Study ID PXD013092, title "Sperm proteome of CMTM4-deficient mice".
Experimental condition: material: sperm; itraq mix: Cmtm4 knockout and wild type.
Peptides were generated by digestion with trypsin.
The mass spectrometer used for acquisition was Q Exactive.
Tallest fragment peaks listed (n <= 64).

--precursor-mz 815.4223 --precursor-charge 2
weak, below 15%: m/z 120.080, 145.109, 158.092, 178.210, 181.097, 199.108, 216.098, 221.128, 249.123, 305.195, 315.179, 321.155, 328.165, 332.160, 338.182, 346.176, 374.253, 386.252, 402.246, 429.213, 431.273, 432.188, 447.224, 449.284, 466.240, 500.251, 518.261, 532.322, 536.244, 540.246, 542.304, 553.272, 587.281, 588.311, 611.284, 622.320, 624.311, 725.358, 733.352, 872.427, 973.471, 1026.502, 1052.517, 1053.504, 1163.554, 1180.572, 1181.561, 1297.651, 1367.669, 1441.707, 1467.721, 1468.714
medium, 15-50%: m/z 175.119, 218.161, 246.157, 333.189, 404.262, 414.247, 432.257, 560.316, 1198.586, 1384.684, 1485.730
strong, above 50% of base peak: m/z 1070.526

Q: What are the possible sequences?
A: [+144.1021]-TSVQPTFTASQYR (confidence 0.99)

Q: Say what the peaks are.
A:
imm F 120.080
whole tag 145.109
y1-NH3 158.092
y1 175.119
internal-PT-H2O 181.097
internal-PT 199.108
internal-SQ 216.098
a1 218.161
internal-TF-CO 221.128
b1 246.157
internal-TF 249.123
a2 305.195
b2-H2O 315.179
y2-NH3 321.155
internal-PTF-H2O 328.165
b2 333.189
y2 338.182
internal-PTF 346.176
a3 404.262
b3-H2O 414.247
b3 432.257
internal-PTFT 447.224
y3 466.240
internal-PTFTA 518.261
a4 532.322
y4-NH3 536.244
b4-H2O 542.304
y4 553.272
b4 560.316
y5 624.311
y6 725.358
y7 872.427
y8 973.471
y9-H2O 1052.517
y9-NH3 1053.504
y9 1070.526
y10-H2O 1180.572
y10-NH3 1181.561
y10 1198.586
y11 1297.651
y12-NH3 1367.669
y12 1384.684

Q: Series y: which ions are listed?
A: y1, y2, y3, y4, y5, y6, y7, y8, y9, y10, y11 and y12.

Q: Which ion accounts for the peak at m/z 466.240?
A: m/z: 466.240 | Ion: y3 | Description: the last 3 residues (QYR), charge 1+

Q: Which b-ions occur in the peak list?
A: b1, b2, b3 and b4.

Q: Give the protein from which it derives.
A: E3 ubiquitin-protein ligase UBR4 (Ubr4, A2AN08), residues 3842 to 3854.